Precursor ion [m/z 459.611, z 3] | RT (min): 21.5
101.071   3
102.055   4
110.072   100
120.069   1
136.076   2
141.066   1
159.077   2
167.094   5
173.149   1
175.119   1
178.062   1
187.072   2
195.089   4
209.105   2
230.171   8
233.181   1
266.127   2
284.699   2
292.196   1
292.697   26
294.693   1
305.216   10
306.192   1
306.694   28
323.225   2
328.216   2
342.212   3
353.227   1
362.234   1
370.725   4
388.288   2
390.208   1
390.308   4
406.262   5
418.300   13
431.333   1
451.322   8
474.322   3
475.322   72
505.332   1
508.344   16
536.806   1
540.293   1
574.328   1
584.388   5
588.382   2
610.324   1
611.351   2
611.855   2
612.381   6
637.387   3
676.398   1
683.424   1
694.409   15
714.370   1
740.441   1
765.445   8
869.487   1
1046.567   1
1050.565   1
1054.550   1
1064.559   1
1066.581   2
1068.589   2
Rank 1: [+304.2071]-LGHAGEGK[+304.2071]
Est. probability: 99%
Mods: a TMTpro tag on the N-terminus and a TMTpro tag on K8
Formula: C48[13C]14H103N13[15N]4O17
Calculated monoisotopic mass: 1375.8069 Da
Bond coverage: 7 of 7
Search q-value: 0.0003
Source protein: Hyccin 2 (Hycc2, Q8C729)
Species: Mus musculus
Residues whose order the peaks leave open: none
Matched peaks: 110.072 [immonium H] | 475.322 [b(2)] | 306.694 [b(3)^2+] | 508.344 [y(2)] | 694.409 [y(4)] | 418.300 [b(1)] | 305.216 [cleaved tag] | 451.322 [y(1)] | 765.445 [y(5)] | 612.381 [b(3)] | 167.094 [GH-28 internal] | 584.388 [a(3)] | 390.308 [a(1)] | 102.055 [immonium E] | 370.725 [b(5)^2+] | 195.089 [GH internal] | 342.212 [b(4)^2+] | 637.387 [y(3)] | 209.105 [HA internal] | 266.127 [GHA internal] | 187.072 [GE internal] | 159.077 [GE-28 internal] | 676.398 [y(4)-18] | 683.424 [b(4)] | 740.441 [b(5)] | 869.487 [b(6)]

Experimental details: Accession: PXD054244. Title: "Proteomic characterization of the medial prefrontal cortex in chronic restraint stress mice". This one is from Mus musculus. Experimental condition: material: medial prefrontal cortex. Digestion was done with trypsin. The spectra were recorded on Orbitrap Fusion Lumos.